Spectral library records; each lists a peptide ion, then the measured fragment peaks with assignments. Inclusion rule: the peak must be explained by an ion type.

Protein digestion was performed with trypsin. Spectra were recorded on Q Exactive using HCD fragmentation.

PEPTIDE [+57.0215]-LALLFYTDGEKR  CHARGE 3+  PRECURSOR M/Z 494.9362
120.081|33 [immonium F],
136.076|29 [immonium Y],
143.118|100 [a1],
157.133|17 [internal AL-CO],
171.113|4 [b1],
175.120|17 [y1],
185.128|17 [internal AL],
199.180|23 [internal LL-CO],
214.155|35 [a2],
227.175|17 [internal LL],
233.165|13 [internal LF-CO],
242.150|24 [b2],
261.160|5 [internal LF],
298.212|9 [internal ALL],
303.214|10 [y2],
353.181|5 [y6++],
355.234|12 [b3],
434.711|9 [y7++],
468.321|5 [b4],
489.275|13 [y4],
499.239|6 [y8-H2O++],
508.246|16 [y8++],
564.788|13 [y9++],
604.307|15 [y5],
621.334|5 [y10++],
705.351|30 [y6],
868.414|29 [y7],
1015.484|21 [y8],
1128.561|5 [y9]
Confidence in the match: 85%